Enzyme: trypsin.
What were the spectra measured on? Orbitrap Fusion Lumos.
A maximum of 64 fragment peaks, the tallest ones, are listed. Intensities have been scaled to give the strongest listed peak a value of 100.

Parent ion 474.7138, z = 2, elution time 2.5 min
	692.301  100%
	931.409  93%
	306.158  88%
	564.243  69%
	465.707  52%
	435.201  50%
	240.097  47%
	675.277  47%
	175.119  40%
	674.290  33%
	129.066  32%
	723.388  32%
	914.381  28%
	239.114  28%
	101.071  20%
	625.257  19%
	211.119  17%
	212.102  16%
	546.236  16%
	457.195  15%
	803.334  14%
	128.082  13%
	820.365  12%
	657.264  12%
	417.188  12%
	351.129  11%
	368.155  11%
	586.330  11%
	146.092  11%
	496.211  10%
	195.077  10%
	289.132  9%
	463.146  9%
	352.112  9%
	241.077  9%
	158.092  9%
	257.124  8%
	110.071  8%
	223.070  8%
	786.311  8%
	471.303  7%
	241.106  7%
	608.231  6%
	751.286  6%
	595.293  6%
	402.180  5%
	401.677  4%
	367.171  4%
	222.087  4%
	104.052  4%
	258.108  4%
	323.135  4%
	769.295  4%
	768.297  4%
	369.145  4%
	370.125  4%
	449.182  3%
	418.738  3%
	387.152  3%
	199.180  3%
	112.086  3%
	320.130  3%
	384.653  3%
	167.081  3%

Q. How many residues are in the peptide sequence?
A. A total of 7 residues.

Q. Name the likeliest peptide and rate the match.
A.
  QQQEEMR [99%]

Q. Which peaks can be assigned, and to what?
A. a1 101.071, Imm-M 104.052, Imm-R-NH3 112.086, y1-NH3 158.092, y1 175.119, b2-H2O 239.114, b2-NH3 240.097, b2 257.124, int. QE 258.108, y2-NH3 289.132, y2 306.158, b3-H2O 367.171, b3-NH3 368.155, int. QEE 387.152, y6-H2O++ 401.677, y3-H2O 417.188, y3 435.201, prec-H2O++ 465.707, b4-H2O 496.211, y4-H2O 546.236, y4 564.243, b5-H2O 625.257, y5-H2O 674.290, y5-NH3 675.277, y5 692.301, y6-NH3 803.334, y6 820.365

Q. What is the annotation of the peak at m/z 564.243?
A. m/z 564.243 corresponds to y4, i.e. the last 4 residues (EEMR), charge 1+.